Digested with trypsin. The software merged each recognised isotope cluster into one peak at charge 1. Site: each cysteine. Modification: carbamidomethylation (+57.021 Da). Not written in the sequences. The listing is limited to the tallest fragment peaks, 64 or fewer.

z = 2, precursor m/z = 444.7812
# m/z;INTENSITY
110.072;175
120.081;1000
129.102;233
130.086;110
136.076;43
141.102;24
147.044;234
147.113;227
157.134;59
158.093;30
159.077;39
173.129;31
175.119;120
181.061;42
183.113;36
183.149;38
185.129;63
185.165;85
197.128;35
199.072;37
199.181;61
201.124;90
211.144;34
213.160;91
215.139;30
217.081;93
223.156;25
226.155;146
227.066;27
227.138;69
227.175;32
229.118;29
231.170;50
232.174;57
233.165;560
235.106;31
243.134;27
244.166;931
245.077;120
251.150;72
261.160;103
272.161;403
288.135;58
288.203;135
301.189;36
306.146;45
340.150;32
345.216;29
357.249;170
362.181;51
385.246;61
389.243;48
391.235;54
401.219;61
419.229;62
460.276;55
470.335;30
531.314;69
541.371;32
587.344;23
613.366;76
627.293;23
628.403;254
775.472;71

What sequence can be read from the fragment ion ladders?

Taking the precursor at m/z 444.7812 with its charge of 2+, we get a neutral mass of 887.548 Da.

y series | from C-terminus | start H2O + H+ (19.018):
y1 147.113: +128.095 = K
y2 244.166: +97.053 = P
y3 357.249: +113.083 = L/I
y4 470.335: +113.086 = L/I
y5 541.371: +71.036 = A
y6 628.403: +87.032 = S
y7 775.472: +147.069 = F
Final y -> MH+: 113.08 = L/I

The b series is read from the N-terminus and starts from a proton (1.007):
b2 261.160: +260.153 = tentatively F + L/I, order unknown
b4 419.229: +158.069 = tentatively A + S, or G + T, order unknown

For the matched peptide, LFSAILPK, the calculated mass is 887.548 Da. Telling L from I takes more than these masses.

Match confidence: 98%
Assigned peaks: 120.081 is imm. F, 129.102 is y(1)-H2O, 130.086 is y(1)-NH3, 147.113 is y(1), 157.134 is internal AI-CO, 159.077 is internal SA, 183.149 is internal LP-CO, 185.129 is internal AI, 199.181 is internal IL-CO, 211.144 is internal LP, 226.155 is y(2)-H2O, 227.138 is y(2)-NH3, 227.175 is internal IL, 233.165 is a(2), 235.106 is internal FS, 244.166 is y(2), 261.160 is b(2), 272.161 is internal SAI, 288.135 is internal FSA-H2O, 306.146 is internal FSA, 357.249 is y(3), 385.246 is internal SAIL, 391.235 is a(4), 401.219 is b(4)-H2O, 419.229 is b(4), 470.335 is y(4), 541.371 is y(5), 628.403 is y(6), 775.472 is y(7)